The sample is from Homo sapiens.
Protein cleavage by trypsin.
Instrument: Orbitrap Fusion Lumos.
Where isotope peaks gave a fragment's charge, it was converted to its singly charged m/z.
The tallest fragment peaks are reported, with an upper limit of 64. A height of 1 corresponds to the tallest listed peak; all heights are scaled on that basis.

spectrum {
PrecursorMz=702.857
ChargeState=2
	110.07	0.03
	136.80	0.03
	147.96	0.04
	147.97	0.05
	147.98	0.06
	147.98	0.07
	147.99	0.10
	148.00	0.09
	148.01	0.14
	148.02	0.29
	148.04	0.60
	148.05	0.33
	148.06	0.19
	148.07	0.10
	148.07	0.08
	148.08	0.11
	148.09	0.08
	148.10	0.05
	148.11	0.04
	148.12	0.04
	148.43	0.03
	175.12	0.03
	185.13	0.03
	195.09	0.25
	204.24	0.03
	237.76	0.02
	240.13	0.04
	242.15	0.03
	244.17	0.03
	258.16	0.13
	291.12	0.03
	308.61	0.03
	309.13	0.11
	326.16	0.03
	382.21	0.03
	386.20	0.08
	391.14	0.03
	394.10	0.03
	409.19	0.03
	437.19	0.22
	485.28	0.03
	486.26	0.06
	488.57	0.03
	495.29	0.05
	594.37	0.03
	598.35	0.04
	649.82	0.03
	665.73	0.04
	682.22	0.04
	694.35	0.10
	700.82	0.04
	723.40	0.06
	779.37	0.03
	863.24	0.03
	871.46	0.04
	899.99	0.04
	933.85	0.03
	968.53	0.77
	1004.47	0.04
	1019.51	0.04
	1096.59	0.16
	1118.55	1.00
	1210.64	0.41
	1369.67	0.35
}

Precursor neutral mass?
1403.699 Da = 2 × (m/z − 1.00728).

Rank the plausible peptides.
#1 GHNQPC(cam)LLVGSGR(+10) - 0.99

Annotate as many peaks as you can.
y1 +R(+10) 185.13
y2 +G 242.15
y4 +GS 386.20
y5 +V 485.28
y6 +L 598.35
y8 +C(cam)L 871.46
y9 +P 968.53
y10 +Q 1096.59
y11 +N 1210.64
b2 +GH 195.09
b3 +N 309.13
b4 +Q 437.19
b9 1019.51
b3-H2O 291.12
a4 409.19
p-NH3(2+) 694.35
immonium H 110.07